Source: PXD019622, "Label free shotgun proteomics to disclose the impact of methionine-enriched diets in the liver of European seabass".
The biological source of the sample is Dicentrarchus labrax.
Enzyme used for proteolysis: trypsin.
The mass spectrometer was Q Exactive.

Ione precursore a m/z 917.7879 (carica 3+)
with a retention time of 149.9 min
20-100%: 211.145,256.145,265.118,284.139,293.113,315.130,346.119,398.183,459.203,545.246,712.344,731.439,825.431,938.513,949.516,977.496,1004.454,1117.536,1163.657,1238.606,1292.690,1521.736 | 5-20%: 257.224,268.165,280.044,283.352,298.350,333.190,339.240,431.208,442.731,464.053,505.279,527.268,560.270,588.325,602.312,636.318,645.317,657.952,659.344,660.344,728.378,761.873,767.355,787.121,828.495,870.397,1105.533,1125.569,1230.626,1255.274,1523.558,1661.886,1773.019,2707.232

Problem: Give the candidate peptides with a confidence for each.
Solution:
1. YEPIGVC(+57.02)GQIIPWNFPLMMTAWK (99%)

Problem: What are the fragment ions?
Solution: {"977.50": "y8", "1521.74": "y12", "398.18": "internal-PWN", "1238.61": "y10", "346.12": "internal-C(+57.02)GQ", "1117.54": "b10", "265.12": "a2", "1004.45": "b9", "293.11": "b2", "459.20": "internal-C(+57.02)GQI", "1230.63": "b11", "268.17": "internal-PIG", "767.36": "y6", "505.28": "y4", "636.32": "y5", "527.27": "internal-PIGVC(+57.02)", "560.27": "b5", "659.34": "b6", "333.19": "y2"}

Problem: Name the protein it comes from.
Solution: Aldehyde dehydrogenase 1 family, member A2 (A0A8C4FAC6), residues 205 to 227; it is shared, with other genes numbering 10.

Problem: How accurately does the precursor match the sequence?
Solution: The error is -0.2 ppm relative to the theoretical m/z of 917.7880.